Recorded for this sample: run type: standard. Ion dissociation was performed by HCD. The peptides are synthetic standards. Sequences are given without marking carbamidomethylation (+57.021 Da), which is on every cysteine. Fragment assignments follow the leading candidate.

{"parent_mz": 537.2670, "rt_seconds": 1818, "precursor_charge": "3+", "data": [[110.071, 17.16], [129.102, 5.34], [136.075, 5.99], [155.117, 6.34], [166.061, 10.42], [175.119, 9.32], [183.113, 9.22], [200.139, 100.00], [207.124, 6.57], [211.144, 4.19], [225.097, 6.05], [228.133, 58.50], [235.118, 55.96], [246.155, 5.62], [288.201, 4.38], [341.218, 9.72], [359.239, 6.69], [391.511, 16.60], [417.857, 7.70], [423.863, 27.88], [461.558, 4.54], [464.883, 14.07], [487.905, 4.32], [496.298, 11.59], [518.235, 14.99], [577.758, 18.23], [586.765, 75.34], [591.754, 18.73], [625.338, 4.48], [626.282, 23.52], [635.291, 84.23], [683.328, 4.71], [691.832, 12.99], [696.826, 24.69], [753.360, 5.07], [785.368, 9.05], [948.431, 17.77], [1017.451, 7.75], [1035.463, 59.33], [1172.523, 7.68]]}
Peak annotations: 110.07 (Imm-H), 136.08 (Imm-Y), 175.12 (y1), 200.14 (a2), 207.12 (int PH-CO), 211.14 (int IP), 225.10 (int HS), 228.13 (b2), 235.12 (int PH), 246.16 (y2), 341.22 (b3), 359.24 (y3), 423.86 (y10 3+), 461.56 (y11 3+), 496.30 (y4), 518.24 (y8 2+), 577.76 (y9-H2O 2+), 586.77 (y9 2+), 625.34 (y5), 626.28 (b10 2+), 635.29 (y10 2+), 691.83 (y11 2+), 785.37 (y6), 948.43 (y7), 1017.45 (y8-H2O), 1035.46 (y8), 1172.52 (y9)
Putative IDs:
  NIIPHSYCEHIAR (confidence 0.99)
Molecular formula: C70H108N22O20S | Precursor error: -2.4 ppm | Explained intensity: 83% | Cleavages seen: 11 of 12